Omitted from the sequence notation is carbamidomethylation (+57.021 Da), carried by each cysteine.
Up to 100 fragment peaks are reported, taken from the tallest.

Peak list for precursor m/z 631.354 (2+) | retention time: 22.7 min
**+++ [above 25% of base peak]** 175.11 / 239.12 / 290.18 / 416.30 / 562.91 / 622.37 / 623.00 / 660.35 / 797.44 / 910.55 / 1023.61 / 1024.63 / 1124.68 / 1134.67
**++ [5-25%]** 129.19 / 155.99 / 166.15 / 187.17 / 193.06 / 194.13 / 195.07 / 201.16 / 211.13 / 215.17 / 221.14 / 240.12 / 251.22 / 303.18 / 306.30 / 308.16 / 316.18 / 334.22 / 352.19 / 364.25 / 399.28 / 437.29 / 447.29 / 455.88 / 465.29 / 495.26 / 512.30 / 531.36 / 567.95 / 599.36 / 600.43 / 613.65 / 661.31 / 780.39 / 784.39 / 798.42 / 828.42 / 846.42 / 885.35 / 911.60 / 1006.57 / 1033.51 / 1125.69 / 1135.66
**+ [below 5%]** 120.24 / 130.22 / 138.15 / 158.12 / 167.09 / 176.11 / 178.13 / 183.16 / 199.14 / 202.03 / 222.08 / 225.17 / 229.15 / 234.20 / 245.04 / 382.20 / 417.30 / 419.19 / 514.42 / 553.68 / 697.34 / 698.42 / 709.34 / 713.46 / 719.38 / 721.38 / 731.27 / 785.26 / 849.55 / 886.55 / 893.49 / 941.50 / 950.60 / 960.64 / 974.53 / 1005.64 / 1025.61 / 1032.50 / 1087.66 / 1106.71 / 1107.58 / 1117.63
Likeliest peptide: HTLLHEDLKR - 99%
Modified residues: none
Matched intensity: 68%
Cleavages seen: 9 of 9
Organism: Mycolicibacterium smegmatis
Ion assignments: 175.11 -> y1, 303.18 -> y2, 416.30 -> y3, 531.36 -> y4, 660.35 -> y5, 797.44 -> y6, 910.55 -> y7, 455.88 -> y7^2, 1023.61 -> y8, 512.30 -> y8^2, 1124.68 -> y9, 562.91 -> y9^2, 239.12 -> b2, 352.19 -> b3, 465.29 -> b4, 846.42 -> b7, 1087.66 -> b9, 158.12 -> y1-17, 780.39 -> y6-17, 893.49 -> y7-17, 1005.64 -> y8-18, 1006.57 -> y8-17, 1106.71 -> y9-18, 221.14 -> b2-18, 334.22 -> b3-18, 447.29 -> b4-18, 713.46 -> b6-18, 828.42 -> b7-18, 941.50 -> b8-18, 211.13 -> a2, 437.29 -> a4, 399.28 -> y3-17 or y6^2, 622.37 -> prec-18^2, 417.30 -> y3 M+1, 661.31 -> y5 M+1, 798.42 -> y6 M+1, 911.60 -> y7 M+1, 1024.63 -> y8 M+1, 1125.69 -> y9 M+1

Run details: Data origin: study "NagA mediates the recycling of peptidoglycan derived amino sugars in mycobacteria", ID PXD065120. Biological source: Mycolicibacterium smegmatis. Experimental condition: material: whole cells; medium: Middlebrook 7H9; time: mid-exponential phase (OD600 0.8); genotype: nagA deletion mutant. Proteins were subjected to digestion with trypsin. Spectra from Orbitrap Fusion. Fragment tolerance: 0.5 m/z.